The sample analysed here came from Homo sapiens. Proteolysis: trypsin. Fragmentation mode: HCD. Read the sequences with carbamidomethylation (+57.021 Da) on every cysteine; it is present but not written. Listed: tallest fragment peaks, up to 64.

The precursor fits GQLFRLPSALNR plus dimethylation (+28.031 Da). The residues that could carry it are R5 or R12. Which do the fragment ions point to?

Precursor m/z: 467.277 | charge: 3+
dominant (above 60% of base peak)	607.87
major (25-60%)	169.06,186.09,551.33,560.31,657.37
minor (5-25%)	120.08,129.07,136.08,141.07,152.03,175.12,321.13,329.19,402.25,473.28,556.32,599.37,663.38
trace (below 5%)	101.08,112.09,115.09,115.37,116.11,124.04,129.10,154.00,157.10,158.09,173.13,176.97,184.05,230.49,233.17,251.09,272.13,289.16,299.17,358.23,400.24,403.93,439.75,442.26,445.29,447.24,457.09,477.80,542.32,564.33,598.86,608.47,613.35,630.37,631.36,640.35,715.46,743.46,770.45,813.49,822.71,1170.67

GQLFR(me2)LPSALNR, modified at R5. The evidence from y1 at 175.12, y5 at 560.31 and y6 at 657.37 fits R5 and not R12.

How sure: high
Explained peaks:
- 607.87: y10^2
- 551.33: y9^2
- 186.09: b2
- 657.37: y6
- 169.06: b2-NH3
- 560.31: y5
- 120.08: imm. F
- 175.12: y1
- 473.28: y4
- 329.19: y6^2
- 663.38: y11-NH3^2
- 402.25: y3
- 445.29: internal LFR(me2)
- 770.45: y7
- 630.37: b5
- 272.13: y2-NH3
- 158.09: a2
- 542.32: y9-H2O^2
- 743.46: b6
- 289.16: y2
- 477.80: y8^2
- 299.17: b3
- 112.09: imm. R-NH3
- 598.86: y10-H2O^2
- 715.46: a6